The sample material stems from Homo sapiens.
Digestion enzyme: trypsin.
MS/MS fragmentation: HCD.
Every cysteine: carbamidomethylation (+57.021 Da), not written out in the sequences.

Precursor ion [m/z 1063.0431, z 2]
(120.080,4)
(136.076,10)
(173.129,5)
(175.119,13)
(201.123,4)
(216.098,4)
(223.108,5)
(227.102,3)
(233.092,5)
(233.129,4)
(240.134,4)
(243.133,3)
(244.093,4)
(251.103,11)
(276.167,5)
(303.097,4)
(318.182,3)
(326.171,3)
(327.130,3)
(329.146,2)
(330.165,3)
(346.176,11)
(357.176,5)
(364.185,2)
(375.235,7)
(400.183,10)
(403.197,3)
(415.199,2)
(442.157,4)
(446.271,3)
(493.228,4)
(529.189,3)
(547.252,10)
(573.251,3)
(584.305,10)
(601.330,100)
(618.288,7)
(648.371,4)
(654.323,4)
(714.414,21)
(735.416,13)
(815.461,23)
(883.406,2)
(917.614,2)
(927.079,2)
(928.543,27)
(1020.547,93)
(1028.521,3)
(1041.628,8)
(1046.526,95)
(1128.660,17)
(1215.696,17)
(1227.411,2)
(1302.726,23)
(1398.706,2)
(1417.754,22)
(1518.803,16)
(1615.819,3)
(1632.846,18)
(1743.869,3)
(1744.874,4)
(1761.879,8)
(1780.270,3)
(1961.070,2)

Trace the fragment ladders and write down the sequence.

The precursor, m/z 1063.0431 with charge state 2+, has neutral mass 2124.072 Da.

Beginning at water plus a proton (19.018), read the y ions from the C-terminus:
y1 175.119: +156.101 = R
y2 276.167: +101.048 = T
y3 375.235: +99.068 = V
y5 601.330: +226.095 = a gap that fits E + P (order open)
y6 714.414: +113.084 = L/I
y7 815.461: +101.047 = T
y8 928.543: +113.082 = L/I
y9 1041.628: +113.085 = L/I
y10 1128.660: +87.032 = S
y11 1215.696: +87.036 = S
y12 1302.726: +87.030 = S
y13 1417.754: +115.028 = D
y14 1518.803: +101.049 = T
y15 1632.846: +114.043 = N
y16 1761.879: +129.033 = E
MH+ exceeds the last y ion by 363.20, corresponding to an unread stretch

b ladder, read from the N-terminal end, beginning with a proton (1.007):
b2 251.103: +250.096 = a gap that fits S + Y (order open)
b3 364.185: +113.082 = L/I
b4 493.228: +129.043 = E

These singly charged ions give only part of the sequence: [250.096 Da]LENTDSSSLLTL[226.095 Da]VTR. Each L may be isoleucine.

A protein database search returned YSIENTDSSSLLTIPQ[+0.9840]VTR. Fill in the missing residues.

YS weighs 250.095, for the gap of 250.096.
PQ[+0.9840] weighs 226.095, for the gap of 226.095.
Peptide mass: 2124.059 Da (calculated).

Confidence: 0.90
Fragment assignments: y5 601.330 | y8 928.543 | y12 1302.726 | y7 815.461 | y13 1417.754 | y6 714.414 | y15 1632.846 | y10 1128.660 | y11 1215.696 | y14 1518.803 | y1 175.119 | b3-18 346.176 | b2 251.103 | Y immonium 136.076 | y5-17 584.305 | y9 1041.628 | y16 1761.879 | y3 375.235 | a2 223.108 | y2 276.167 | int(IEN) 357.176 | int(SI-28) 173.129 | b2-18 233.092 | y16-17 1744.874 | int(SI) 201.123 | b4 493.228 | int(NT) 216.098 | int(EN) 244.093 | y16-18 1743.869 | y15-17 1615.819 | int(PQ[+0.9840]) 227.102 | int(IE) 243.133 | int(SIE) 330.165 | int(PQ[+0.9840]V) 326.171 | b3 364.185